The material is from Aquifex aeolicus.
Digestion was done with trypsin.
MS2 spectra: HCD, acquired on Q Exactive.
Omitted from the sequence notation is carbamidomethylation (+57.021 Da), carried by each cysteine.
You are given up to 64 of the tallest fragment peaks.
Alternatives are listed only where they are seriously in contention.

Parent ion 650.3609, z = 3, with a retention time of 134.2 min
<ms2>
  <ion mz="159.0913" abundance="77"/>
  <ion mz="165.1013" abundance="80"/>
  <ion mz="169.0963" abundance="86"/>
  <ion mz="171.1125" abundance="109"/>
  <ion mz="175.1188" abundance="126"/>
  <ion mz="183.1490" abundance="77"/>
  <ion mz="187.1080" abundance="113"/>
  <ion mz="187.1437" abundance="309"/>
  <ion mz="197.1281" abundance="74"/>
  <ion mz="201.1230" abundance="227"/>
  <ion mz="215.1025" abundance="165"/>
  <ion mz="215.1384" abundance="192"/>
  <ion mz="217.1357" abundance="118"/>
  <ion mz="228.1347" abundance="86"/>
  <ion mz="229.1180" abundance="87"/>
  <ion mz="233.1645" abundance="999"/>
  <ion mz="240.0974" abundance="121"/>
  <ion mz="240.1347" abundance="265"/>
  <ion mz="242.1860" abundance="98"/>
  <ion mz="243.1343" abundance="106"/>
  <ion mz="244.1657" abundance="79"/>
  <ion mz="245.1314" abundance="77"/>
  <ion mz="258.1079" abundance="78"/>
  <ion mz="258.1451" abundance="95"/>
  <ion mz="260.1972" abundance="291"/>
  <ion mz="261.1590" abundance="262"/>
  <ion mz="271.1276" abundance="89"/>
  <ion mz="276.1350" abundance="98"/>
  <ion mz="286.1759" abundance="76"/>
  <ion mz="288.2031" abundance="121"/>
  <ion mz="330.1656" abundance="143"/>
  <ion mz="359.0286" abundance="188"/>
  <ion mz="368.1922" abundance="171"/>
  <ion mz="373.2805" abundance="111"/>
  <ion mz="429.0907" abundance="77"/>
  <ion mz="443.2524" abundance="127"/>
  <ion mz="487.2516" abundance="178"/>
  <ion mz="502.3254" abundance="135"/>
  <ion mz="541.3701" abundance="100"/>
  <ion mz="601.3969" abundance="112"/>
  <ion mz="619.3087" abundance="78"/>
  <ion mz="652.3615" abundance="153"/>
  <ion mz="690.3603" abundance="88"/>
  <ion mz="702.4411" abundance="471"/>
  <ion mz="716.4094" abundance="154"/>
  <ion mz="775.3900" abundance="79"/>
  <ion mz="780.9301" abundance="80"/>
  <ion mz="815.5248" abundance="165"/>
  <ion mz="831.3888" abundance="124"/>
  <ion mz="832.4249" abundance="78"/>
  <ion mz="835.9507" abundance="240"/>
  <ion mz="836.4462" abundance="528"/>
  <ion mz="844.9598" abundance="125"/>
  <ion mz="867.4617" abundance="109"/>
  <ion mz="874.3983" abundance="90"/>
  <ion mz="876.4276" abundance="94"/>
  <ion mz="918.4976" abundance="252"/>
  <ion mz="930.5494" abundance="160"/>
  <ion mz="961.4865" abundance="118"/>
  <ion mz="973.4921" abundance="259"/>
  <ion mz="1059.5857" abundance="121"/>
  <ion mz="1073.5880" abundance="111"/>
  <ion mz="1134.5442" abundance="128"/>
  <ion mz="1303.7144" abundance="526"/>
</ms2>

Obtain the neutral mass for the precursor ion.
From (m/z − 1.00728) × 3 we get 1948.061 Da.

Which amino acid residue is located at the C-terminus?
Lysine (K)

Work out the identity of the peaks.
260.1972 y2, 373.2805 y3, 187.1437 y3^2, 502.3254 y4, 601.3969 y5, 702.4411 y6, 815.5248 y7, 930.5494 y8, 1059.5857 y9, 1303.7144 y11, 652.3615 y11^2, 716.4094 y12^2, 780.9301 y13^2, 844.9598 y14^2, 918.4976 y15^2, 261.1590 b2, 1134.5442 b9, 242.1860 y2-H2O, 835.9507 y14-H2O^2, 836.4462 b14-H2O^2, 233.1645 a2, 197.1281 int IT-H2O, 201.1230 int TV, 215.1384 int IT, 229.1180 int DI, 240.0974 int QE-H2O, 240.1347 int EK-H2O, 243.1343 int EI, 258.1079 int QE, 258.1451 int EK, 276.1350 int FQ, 330.1656 int DIT, 443.2524 int ITVE

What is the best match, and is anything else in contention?
LFQEKPFEDITVEILK, probability 99%